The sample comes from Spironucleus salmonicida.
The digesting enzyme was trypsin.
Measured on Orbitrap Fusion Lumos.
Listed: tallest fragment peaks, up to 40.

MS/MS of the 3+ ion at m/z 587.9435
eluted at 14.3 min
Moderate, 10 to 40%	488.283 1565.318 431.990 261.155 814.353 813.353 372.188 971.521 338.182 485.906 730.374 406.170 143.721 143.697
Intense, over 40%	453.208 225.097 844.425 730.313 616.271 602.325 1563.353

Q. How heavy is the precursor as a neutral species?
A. A neutral mass of 1760.809 Da follows from (m/z − 1.00728) × 3.

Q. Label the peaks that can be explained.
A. 261.155 = y2 +NK, 488.283 = y4 +VQ, 602.325 = y5 +N, 844.425 = y7 +NQ, 225.097 = b2 +SH, 338.182 = b3 +I, 453.208 = b4 +D, 616.271 = b5 +Y, 730.313 = b6 +N, 372.188 = y3-17, 813.353 = b7-18, 814.353 = b7-18 isotope

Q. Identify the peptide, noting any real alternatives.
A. {"SHIDYNTSNQNVQNK": 0.99}

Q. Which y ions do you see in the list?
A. y2, y4, y5 and y7.